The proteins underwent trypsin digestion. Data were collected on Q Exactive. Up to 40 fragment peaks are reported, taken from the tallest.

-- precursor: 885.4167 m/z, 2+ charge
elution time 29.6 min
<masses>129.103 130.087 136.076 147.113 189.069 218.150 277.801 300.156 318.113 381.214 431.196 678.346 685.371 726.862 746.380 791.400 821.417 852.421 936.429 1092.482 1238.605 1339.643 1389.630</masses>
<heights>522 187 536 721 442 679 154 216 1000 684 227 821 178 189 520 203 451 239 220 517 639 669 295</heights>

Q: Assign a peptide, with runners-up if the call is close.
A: MGELTSSKEEPAEYAK - 0.99

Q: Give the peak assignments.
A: y1 147.113, y2 218.150, y3 381.214, y6 678.346, y8 936.429, y11 1238.605, y12 1339.643, y13²⁺ 726.862, y14²⁺ 791.400, b2 189.069, b3 318.113, b4 431.196, b10 1092.482, b13 1389.630, y1-H2O 129.103, y1-NH3 130.087, int(GEL) 300.156, Imm-Y 136.076

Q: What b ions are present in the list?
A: b2, b3, b4, b10 and b13.

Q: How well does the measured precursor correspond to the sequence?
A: Error in ppm: 0.0 (calculated m/z 885.4167).

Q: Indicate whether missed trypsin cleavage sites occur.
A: Cleavage did not occur after K8; the total is 1.

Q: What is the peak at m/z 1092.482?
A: Peak at m/z 1092.482, assigned b10: the first 10 residues (MGELTSSKEE), charge 1+.